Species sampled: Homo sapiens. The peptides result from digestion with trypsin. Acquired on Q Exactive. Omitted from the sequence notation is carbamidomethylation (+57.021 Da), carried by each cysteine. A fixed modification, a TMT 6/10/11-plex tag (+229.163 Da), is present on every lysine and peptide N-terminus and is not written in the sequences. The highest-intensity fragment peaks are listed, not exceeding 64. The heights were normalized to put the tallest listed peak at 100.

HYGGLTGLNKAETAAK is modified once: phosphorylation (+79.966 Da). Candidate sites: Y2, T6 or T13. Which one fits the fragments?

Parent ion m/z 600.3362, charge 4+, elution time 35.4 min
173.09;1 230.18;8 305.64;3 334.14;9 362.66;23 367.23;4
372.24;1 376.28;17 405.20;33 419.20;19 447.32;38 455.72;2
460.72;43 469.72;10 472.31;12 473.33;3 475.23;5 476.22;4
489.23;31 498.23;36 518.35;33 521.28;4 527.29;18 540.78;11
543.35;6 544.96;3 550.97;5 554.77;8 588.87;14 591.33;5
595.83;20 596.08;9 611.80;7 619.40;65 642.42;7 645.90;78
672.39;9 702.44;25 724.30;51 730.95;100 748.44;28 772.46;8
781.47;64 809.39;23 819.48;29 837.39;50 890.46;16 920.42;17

Y2 is the modified position, so the peptide reads HY[+79.9663]GGLTGLNKAETAAK. Judged by b(4) at 724.30, y(11)(2+) at 781.47 and b(5) at 837.39, the fit is to Y2 and not to T6. Agreement with y(4) at 619.40, y(8)(2+) at 645.90 and y(10)(2+) at 730.95 is found for Y2 but not for T13.

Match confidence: 0.99
Assigned peaks: 173.09 (internal TA); 305.64 (b(2)(2+)); 334.14 (b(3)(2+)); 362.66 (b(4)(2+)); 367.23 (b(1)); 376.28 (y(1)); 419.20 (b(5)(2+)); 447.32 (y(2)); 460.72 (b(6)-18(2+)); 469.72 (b(6)(2+)); 472.31 (internal NK); 489.23 (b(7)-18(2+)); 498.23 (b(7)(2+)); 518.35 (y(3)); 527.29 (b(10)(3+)); 543.35 (internal NKA); 550.97 (b(11)(3+)); 554.77 (b(8)(2+)); 588.87 (y(7)(2+)); 595.83 (precursor-18(4+)); 596.08 (precursor-17(4+)); 611.80 (b(9)(2+)); 619.40 (y(4)); 642.42 (internal GLNK); 645.90 (y(8)(2+)); 672.39 (internal NKAE); 702.44 (y(9)(2+)); 724.30 (b(4)); 730.95 (y(10)(2+)); 748.44 (y(5)); 772.46 (y(11)-18(2+)); 781.47 (y(11)(2+)); 809.39 (a(5)); 819.48 (y(6)); 837.39 (b(5)); 890.46 (b(12)(2+)); 920.42 (b(6)-18)